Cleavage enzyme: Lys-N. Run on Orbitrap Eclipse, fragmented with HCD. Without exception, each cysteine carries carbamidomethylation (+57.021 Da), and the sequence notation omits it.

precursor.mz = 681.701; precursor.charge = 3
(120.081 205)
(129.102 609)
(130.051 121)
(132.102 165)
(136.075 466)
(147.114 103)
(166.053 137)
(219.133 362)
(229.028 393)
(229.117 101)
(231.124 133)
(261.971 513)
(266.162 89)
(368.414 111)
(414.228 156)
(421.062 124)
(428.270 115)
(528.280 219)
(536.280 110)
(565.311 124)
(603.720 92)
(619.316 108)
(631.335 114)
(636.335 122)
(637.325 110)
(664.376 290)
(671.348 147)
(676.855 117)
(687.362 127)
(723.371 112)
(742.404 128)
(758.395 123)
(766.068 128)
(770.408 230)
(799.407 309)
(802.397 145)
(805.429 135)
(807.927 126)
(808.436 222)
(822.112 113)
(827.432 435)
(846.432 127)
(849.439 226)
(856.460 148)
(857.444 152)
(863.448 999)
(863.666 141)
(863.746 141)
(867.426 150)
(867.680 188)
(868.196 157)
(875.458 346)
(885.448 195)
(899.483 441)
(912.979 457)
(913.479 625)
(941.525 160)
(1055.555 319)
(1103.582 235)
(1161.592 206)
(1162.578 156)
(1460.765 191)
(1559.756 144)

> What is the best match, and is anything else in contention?
KHVEAVYIDIADRSQVLS
Assignment confidence: secure, 99%
Not ruled out: -

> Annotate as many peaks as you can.
863.448 = b15^2, 913.479 = b16^2 13C, 136.075 = imm Y, 912.979 = b16^2, 827.432 = b7, 219.133 = y2, 875.458 = y8, 1055.555 = b9, 799.407 = b14^2, 664.376 = b6, 1103.582 = y10, 528.280 = b9^2, 1460.765 = y13-H2O, 414.228 = b7^2, 857.444 = y8-H2O, 565.311 = b5, 266.162 = b2